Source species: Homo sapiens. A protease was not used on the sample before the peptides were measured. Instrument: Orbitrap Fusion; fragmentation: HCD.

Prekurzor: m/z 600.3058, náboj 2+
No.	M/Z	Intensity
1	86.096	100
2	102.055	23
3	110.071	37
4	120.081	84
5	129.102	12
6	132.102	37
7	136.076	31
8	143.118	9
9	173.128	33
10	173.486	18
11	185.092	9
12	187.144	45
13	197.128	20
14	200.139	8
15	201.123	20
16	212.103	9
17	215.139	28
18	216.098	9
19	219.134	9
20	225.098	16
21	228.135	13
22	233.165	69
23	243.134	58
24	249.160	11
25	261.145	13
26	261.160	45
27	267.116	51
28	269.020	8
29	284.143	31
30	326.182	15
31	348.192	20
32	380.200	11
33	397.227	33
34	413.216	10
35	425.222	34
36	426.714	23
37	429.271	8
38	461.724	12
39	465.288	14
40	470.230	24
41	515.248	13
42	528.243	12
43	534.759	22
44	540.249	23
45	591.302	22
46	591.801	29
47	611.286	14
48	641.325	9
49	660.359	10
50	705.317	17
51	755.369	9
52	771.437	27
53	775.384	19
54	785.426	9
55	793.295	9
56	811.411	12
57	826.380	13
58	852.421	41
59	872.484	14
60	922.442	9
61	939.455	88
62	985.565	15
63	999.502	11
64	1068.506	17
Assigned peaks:
ion	m/z
immonium L/I	86.096
immonium H	110.071
immonium F	120.081
y1	132.102
internal LS-CO	173.128
internal SP	185.092
internal NL-CO	200.139
internal LS	201.123
internal PN	212.103
internal SH	225.098
internal NL	228.135
a2	233.165
b2	261.160
y3	326.182
b3	348.192
y4	413.216
y8 2+	426.714
y9 2+	470.230
y5	528.243
b10 2+	534.759
parent-H2O 2+	591.302
parent-H2O 2+ M+1	591.801
y6	641.325
y7	755.369
y8	852.421
y9	939.455
b10	1068.506
Putative peptide: FLSPNLDSHGL (0.99)
Modified residues: none; Theoretical neutral mass: 1198.5982 Da; Error: -1.0 ppm; Backbone bonds with an ion: 8 of 10; Protein: Uncharacterized protein C3orf38 (C3orf38, Q5JPI3); Protein positions: 212-222; Taxon: Homo sapiens; Observed mass: 1198.597 Da